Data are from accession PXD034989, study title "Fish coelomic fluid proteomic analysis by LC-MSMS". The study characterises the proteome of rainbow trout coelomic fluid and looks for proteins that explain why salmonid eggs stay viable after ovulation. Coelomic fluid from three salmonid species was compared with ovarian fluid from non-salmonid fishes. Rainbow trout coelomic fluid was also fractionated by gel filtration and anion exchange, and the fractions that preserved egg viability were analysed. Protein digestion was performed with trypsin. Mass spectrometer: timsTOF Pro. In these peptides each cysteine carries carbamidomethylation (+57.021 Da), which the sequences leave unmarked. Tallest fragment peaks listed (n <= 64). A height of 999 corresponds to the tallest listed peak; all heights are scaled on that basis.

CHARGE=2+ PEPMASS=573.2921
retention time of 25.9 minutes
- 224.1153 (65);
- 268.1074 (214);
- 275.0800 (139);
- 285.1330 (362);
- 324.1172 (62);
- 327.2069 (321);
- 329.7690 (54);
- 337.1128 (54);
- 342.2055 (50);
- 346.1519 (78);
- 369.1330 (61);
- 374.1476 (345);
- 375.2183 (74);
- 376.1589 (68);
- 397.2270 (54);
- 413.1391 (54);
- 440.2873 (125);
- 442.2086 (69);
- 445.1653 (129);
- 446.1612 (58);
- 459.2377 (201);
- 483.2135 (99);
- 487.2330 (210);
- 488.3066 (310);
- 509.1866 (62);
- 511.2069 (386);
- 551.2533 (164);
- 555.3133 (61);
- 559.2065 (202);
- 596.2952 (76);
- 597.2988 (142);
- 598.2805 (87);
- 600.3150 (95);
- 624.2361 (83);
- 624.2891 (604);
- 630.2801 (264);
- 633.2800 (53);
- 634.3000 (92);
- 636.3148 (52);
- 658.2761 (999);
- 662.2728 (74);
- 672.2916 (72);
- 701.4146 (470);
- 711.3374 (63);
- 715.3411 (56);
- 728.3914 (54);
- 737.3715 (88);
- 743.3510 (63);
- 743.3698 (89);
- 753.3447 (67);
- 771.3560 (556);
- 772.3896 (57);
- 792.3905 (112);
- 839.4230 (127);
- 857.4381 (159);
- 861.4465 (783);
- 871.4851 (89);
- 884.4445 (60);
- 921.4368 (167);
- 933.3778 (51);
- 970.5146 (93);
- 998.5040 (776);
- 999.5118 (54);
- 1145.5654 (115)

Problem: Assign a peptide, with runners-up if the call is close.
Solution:
#1 FHCGGVLIDK - 0.99

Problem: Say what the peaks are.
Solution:
375.2183,y3
488.3066,y4
701.4146,y7
861.4465,y8
998.5040,y9
285.1330,b2
445.1653,b3
559.2065,b5
658.2761,b6
771.3560,b7
884.4445,b8
342.2055,y7-H2O++
753.3447,b7-H2O
630.2801,a6
1145.5654,prec
275.0800,int. CGG
374.1476,int. CGGV
999.5118,y9 isotope